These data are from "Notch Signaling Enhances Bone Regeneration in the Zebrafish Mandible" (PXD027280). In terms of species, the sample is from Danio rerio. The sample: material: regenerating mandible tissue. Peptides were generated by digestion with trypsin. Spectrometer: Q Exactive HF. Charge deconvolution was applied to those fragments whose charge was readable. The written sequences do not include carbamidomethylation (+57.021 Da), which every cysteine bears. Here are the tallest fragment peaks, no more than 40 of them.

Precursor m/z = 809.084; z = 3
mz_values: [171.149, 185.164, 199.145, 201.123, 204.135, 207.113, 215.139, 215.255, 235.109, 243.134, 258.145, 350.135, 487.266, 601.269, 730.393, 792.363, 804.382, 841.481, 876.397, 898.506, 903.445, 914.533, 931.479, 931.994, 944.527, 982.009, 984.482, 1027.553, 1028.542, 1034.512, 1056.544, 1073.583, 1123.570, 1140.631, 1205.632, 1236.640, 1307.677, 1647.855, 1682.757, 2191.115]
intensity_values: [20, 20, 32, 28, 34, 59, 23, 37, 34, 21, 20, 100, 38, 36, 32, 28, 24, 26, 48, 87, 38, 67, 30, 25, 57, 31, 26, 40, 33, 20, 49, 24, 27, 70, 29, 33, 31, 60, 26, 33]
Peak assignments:
m/z 204.135: y2
m/z 914.533: y9
m/z 1205.632: y11
m/z 1647.855: y15
m/z 931.479: y17^2+
m/z 982.009: y18^2+
m/z 2191.115: y20
m/z 235.109: b2
m/z 350.135: b3
m/z 207.113: a2
m/z 258.145: int TVG
Suggested sequence: YADLTTLGFTHYQPAQLTTVGK [90%]
Modifications: none
Elemental formula: C111H169N27O34
Monoisotopic mass: 2424.2325 Da
Bond coverage: 8 of 21
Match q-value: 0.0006
Neutral mass: 2424.230 Da